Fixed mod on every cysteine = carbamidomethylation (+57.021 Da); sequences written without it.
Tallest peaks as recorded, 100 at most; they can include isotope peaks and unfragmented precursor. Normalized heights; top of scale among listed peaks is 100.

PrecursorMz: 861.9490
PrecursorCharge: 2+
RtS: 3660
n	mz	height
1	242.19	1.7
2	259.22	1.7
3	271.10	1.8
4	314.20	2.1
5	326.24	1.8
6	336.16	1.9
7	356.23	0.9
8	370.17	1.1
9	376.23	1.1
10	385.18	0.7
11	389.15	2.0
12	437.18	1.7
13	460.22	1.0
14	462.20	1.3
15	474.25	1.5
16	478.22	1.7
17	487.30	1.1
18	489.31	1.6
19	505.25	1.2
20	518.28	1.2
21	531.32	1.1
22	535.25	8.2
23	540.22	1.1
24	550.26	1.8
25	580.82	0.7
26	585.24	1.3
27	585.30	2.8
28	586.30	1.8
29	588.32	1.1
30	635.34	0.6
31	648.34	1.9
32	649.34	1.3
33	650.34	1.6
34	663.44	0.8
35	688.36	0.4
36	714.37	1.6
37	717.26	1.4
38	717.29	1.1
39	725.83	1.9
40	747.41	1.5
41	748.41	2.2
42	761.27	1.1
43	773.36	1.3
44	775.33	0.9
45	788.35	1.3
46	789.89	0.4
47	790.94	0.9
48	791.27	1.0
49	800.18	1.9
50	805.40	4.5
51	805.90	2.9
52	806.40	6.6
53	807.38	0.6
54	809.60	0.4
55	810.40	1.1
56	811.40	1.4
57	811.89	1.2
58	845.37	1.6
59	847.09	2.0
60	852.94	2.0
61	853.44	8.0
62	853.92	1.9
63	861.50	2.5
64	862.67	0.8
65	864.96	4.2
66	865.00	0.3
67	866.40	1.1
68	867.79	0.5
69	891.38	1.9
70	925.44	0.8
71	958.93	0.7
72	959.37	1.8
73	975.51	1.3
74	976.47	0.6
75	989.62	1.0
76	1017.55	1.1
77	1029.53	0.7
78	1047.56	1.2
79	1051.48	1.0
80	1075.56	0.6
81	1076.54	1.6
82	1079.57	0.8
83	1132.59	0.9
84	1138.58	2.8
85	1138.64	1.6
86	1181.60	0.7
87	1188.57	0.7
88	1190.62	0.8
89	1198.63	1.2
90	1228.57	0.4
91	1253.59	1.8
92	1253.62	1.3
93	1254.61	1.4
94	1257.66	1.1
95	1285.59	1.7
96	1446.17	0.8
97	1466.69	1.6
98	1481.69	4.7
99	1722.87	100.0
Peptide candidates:
1. IKNNDYDLVLCDIK (90%)
Precursor error: +10.2 ppm | Intensity explained: 59% | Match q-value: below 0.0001
Peak annotations: 535.25 (y4), 648.34 (y5 +L), 747.41 (y6 +V), 975.51 (y8 +DL), 1138.58 (y9 +Y), 1253.62 (y10 +D), 1481.69 (y12 +NN), 805.40 (y13^2 +K), 242.19 (b2 +IK), 356.23 (b3 +N), 585.30 (b5 +ND), 976.47 (b8 +YDL), 1075.56 (b9 +V), 845.37 (b7-H2O), 852.94 (precursor-H2O^2), 853.44 (precursor-NH3^2), 1722.87 (precursor), 586.30 (b5 isotope), 649.34 (y5 isotope), 805.90 (y13^2 isotope)

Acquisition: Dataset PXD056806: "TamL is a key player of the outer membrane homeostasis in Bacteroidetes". Organism: Flavobacterium johnsoniae. Conditions of this sample: medium: CYE medium. Proteins were digested with trypsin. Measured on timsTOF Pro.